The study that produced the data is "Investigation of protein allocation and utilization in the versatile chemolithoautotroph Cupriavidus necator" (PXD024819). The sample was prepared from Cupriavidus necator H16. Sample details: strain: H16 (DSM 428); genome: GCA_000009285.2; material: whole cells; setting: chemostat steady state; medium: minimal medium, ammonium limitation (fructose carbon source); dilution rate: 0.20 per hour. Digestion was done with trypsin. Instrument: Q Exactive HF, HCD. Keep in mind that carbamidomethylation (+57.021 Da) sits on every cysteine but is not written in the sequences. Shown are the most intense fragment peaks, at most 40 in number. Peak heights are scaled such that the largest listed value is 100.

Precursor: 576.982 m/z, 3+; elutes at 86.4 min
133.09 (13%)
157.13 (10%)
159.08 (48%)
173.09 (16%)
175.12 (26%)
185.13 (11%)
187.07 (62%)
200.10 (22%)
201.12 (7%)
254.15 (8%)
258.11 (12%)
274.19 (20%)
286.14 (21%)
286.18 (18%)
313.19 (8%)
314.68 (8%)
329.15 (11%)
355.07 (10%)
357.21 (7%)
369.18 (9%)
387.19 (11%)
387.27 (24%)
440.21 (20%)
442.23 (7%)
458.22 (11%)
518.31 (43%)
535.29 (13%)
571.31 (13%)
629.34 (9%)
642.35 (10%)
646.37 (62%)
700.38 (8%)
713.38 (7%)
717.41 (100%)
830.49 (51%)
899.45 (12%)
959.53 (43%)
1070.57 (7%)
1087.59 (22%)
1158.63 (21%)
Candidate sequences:
- DAVTALAQELAQMIVR, probability 99%
Formula: C74H129N21O24S; Theoretical neutral mass: 1727.9240 Da; Explained intensity: 95%; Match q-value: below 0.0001; From protein: Arginine biosynthesis bifunctional protein ArgJ (argJ, Q0K6N4); Location: 261-276; Measured neutral mass: 1727.924 Da
Peaks accounted for: 157.13 int(AL-28) | 159.08 a2 | 173.09 int(TA) | 175.12 y1 | 185.13 int(AL) | 187.07 b2 | 200.10 int(AQ) | 201.12 int(VT) | 258.11 int(QE) | 274.19 y2 | 286.14 b3 | 286.18 int(TAL) | 313.19 int(LAQ) | 329.15 int(AQE) | 357.21 int(TALA) | 369.18 b4-18 | 387.19 b4 | 387.27 y3 | 440.21 b5-18 | 442.23 int(LAQE) | 458.22 b5 | 518.31 y4 | 535.29 y9-18(2+) | 571.31 b6 | 629.34 y5-17 | 642.35 b7 | 646.37 y5 | 700.38 y6-17 | 717.41 y6 | 830.49 y7 | 899.45 b9 | 959.53 y8 | 1070.57 y9-17 | 1087.59 y9 | 1158.63 y10